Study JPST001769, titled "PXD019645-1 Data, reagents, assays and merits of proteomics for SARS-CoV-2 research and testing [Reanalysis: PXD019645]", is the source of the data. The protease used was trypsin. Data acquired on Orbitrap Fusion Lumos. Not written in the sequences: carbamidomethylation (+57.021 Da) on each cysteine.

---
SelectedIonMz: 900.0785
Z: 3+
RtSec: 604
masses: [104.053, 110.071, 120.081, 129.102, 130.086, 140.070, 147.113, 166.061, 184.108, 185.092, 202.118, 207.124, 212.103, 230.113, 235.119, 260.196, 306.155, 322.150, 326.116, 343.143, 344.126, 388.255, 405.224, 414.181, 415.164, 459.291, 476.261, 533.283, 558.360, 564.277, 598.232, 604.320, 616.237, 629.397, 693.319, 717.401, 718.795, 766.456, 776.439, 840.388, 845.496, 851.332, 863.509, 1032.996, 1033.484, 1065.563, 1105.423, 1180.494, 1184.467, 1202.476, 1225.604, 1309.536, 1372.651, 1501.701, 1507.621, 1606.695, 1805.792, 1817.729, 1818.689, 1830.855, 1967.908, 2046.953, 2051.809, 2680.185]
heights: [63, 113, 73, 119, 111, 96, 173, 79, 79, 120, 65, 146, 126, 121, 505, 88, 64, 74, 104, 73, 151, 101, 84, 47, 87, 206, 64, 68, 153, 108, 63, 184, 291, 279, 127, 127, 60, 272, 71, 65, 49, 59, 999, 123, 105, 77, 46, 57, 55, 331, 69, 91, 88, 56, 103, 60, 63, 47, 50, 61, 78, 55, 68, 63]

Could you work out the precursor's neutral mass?
2697.214 Da, where the mass equals 3 times (m/z − 1.00728).

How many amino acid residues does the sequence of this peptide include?
Its length is 25 residues.

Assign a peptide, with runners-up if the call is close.
- QTMASDPHSLEEFCSDPHAVAGALK (0.99)

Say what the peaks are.
m/z 147.113: y1
m/z 260.196: y2
m/z 388.255: y4
m/z 459.291: y5
m/z 558.360: y6
m/z 629.397: y7
m/z 766.456: y8
m/z 863.509: y9
m/z 1065.563: y11
m/z 533.283: y11++
m/z 1225.604: y12
m/z 1501.701: y14
m/z 1830.855: y17
m/z 1967.908: y18
m/z 1032.996: y19++
m/z 230.113: b2
m/z 129.102: y1-H2O
m/z 130.086: y1-NH3
m/z 2046.953: y19-H2O
m/z 212.103: b2-H2O
m/z 343.143: b3-H2O
m/z 344.126: b3-NH3
m/z 414.181: b4-H2O
m/z 415.164: b4-NH3
m/z 616.237: b6-H2O
m/z 851.332: b8-NH3
m/z 1180.494: b11-NH3
m/z 1309.536: b12-NH3
m/z 1818.689: b16-NH3
m/z 2051.809: b18-H2O
m/z 202.118: a2
m/z 207.124: int. PH-CO
m/z 235.119: int. PH
m/z 306.155: int. PHA
m/z 322.150: int. PHS
m/z 405.224: int. PHAV
m/z 476.261: int. PHAVA
m/z 564.277: int. PHSLE
m/z 693.319: int. PHSLEE
m/z 104.053: immonium M
m/z 110.071: immonium H
m/z 120.081: immonium F

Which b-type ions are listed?
b2.

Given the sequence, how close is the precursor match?
Expected m/z 900.0794; deviation -1.0 ppm.